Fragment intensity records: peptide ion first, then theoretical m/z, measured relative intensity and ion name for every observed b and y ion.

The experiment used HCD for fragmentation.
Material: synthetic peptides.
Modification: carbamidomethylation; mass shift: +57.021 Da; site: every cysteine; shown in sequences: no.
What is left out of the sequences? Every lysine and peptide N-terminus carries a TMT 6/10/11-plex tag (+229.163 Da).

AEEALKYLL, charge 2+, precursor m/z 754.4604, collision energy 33
301.207: 11 <b1>
430.250: 14 <b2>
550.839: 43 <b6++>
559.292: 16 <b3>
630.330: 10 <b4>
632.371: 71 <b7++>
688.913: 100 <b8++>
743.414: 10 <b5>
765.507: 12 <y4>
878.591: 7 <y5>
949.628: 9 <y6>
1078.671: 8 <y7>
1207.714: 8 <y8>

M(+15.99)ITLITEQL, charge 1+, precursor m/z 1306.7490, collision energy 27
260.160: 1 <y2>
377.206: 12 <b1>
490.290: 16 <b2>
591.337: 23 <b3>
704.421: 53 <b4>
817.505: 100 <b5>
918.553: 32 <b6>
930.551: 1 <y8>
1047.596: 40 <b7>
1175.654: 38 <b8>

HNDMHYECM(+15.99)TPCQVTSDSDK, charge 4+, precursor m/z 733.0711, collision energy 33
376.276: 55 <y1>
432.703: 13 <b5++>
488.528: 5 <b9+++>
491.303: 38 <y2>
522.211: 9 <b10+++>
554.562: 8 <b11+++>
578.335: 69 <y3>
578.756: 21 <b7++>
596.299: 22 <b3>
607.905: 9 <b12+++>
658.771: 20 <b8++>
683.614: 8 <b14+++>
693.362: 56 <y4>
717.297: 8 <b15+++>
727.339: 21 <b4>
732.289: 35 <b9++>
780.394: 79 <y5>
782.813: 100 <b10++>
864.398: 9 <b5>
881.441: 94 <y6>
911.354: 20 <b12++>
975.384: 39 <b13++>
980.510: 12 <y7>
1024.918: 10 <b14++>
1027.462: 6 <b6>

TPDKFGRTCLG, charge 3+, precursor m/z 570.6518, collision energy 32
189.123: 5 <y2>
331.218: 32 <b1>
349.154: 2 <y3>
450.202: 1 <y4>
450.781: 13 <b4++>
524.316: 16 <b5++>
543.298: 41 <b3>
552.826: 10 <b6++>
584.329: 100 <y8++>
606.303: 1 <y5>
630.877: 1 <b7++>
641.842: 2 <y9++>
663.324: 3 <y6>
681.401: 3 <b8++>
690.369: 73 <y10++>
810.393: 3 <y7>

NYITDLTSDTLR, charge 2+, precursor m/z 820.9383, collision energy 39
175.119: 69 <y1>
288.203: 11 <y2>
344.213: 71 <b1>
389.251: 100 <y3>
504.278: 6 <y4>
507.276: 62 <b2>
591.310: 5 <y5>
620.361: 30 <b3>
692.357: 7 <y6>
721.408: 13 <b4>
805.441: 56 <y7>
836.435: 63 <b5>
920.468: 8 <y8>
949.519: 16 <b6>
1021.516: 17 <y9>
1050.567: 7 <b7>
1134.600: 9 <y10>
1137.599: 2 <b8>
1252.626: 10 <b9>
1297.663: 8 <y11>
1353.674: 2 <b10>
1466.758: 3 <b11>

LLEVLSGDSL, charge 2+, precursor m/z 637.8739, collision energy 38
132.102: 18 <y1>
219.134: 31 <y2>
343.254: 20 <b1>
456.338: 20 <b2>
478.214: 2 <y5>
585.381: 89 <b3>
684.449: 100 <b4>
797.533: 40 <b5>
884.565: 10 <b6>
941.587: 4 <b7>
1056.614: 14 <b8>

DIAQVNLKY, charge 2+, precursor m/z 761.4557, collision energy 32
345.197: 55 <b1>
458.281: 38 <b2>
529.318: 36 <b3>
539.339: 31 <y2>
652.423: 20 <y3>
657.377: 58 <b4>
670.919: 100 <b8++>
756.445: 44 <b5>
766.466: 61 <y4>
865.534: 36 <y5>
870.488: 35 <b6>
983.572: 27 <b7>
993.593: 32 <y6>
1064.630: 56 <y7>
1177.714: 28 <y8>

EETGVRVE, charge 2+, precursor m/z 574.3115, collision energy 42
148.060: 17 <y1>
247.129: 17 <y2>
359.213: 23 <b1>
403.230: 6 <y3>
451.251: 70 <b6++>
488.255: 32 <b2>
559.320: 10 <y5>
589.303: 26 <b3>
646.325: 100 <b4>
660.367: 34 <y6>
745.393: 36 <b5>
789.410: 21 <y7>

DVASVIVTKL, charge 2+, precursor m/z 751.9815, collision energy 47
345.197: 100 <b1>
444.266: 35 <b2>
489.360: 12 <y2>
515.303: 33 <b3>
590.407: 15 <y3>
602.335: 57 <b4>
689.476: 11 <y4>
701.403: 30 <b5>
802.560: 4 <y5>
814.487: 15 <b6>
913.556: 4 <b7>
988.660: 1 <y7>
1059.698: 1 <y8>

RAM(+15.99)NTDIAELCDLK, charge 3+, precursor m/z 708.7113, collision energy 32
302.676: 1 <b3++>
376.276: 63 <y1>
382.712: 15 <y4++>
386.271: 3 <b1>
410.221: 2 <b5++>
439.254: 5 <y5++>
467.734: 99 <b6++>
489.360: 77 <y2>
524.276: 26 <b7++>
559.795: 36 <b8++>
604.387: 67 <y3>
624.316: 87 <b9++>
680.858: 26 <b10++>
760.874: 6 <b11++>
764.417: 100 <y4>
818.387: 20 <b12++>
874.929: 2 <b13++>
877.501: 44 <y5>
934.461: 12 <b6>
1006.544: 25 <y6>
1047.545: 5 <b7>
1077.581: 17 <y7>
1118.583: 7 <b8>
1190.665: 14 <y8>
1247.625: 14 <b9>
1305.692: 1 <y9>
1360.709: 4 <b10>

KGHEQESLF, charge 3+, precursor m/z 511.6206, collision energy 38
166.086: 59 <y1>
279.170: 10 <y2>
294.218: 2 <b1++>
322.728: 4 <b2++>
391.258: 74 <b3++>
455.779: 100 <b4++>
519.808: 61 <b5++>
584.330: 78 <b6++>
587.428: 2 <b1>
627.846: 58 <b7++>
644.450: 1 <b2>
684.388: 2 <b8++>
781.508: 1 <b3>
910.551: 1 <b4>

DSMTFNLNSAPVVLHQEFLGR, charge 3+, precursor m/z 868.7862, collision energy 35
175.119: 10 <y1>
232.140: 9 <y2>
345.197: 8 <b1>
375.201: 1 <y6++>
432.229: 9 <b2>
443.730: 26 <y7++>
492.293: 18 <y4>
500.272: 8 <y8++>
549.806: 11 <y9++>
563.270: 32 <b3>
599.341: 3 <y10++>
621.336: 16 <y5>
647.867: 36 <y11++>
664.317: 69 <b4>
683.385: 5 <y12++>
726.902: 1 <y13++>
749.394: 34 <y6>
783.923: 2 <y14++>
811.386: 49 <b5>
840.465: 2 <y15++>
886.453: 53 <y7>
925.429: 100 <b6>
928.482: 1 <b15++>
992.512: 1 <b16++>
999.537: 37 <y8>
1038.513: 24 <b7>
1057.033: 1 <b17++>
1098.605: 23 <y9>
1152.556: 11 <b8>
1197.674: 11 <y10>
1239.588: 10 <b9>
1294.727: 90 <y11>
1310.625: 14 <b10>
1365.764: 9 <y12>
1452.796: 10 <y13>
1506.746: 1 <b12>
1566.839: 6 <y14>
1679.923: 1 <y15>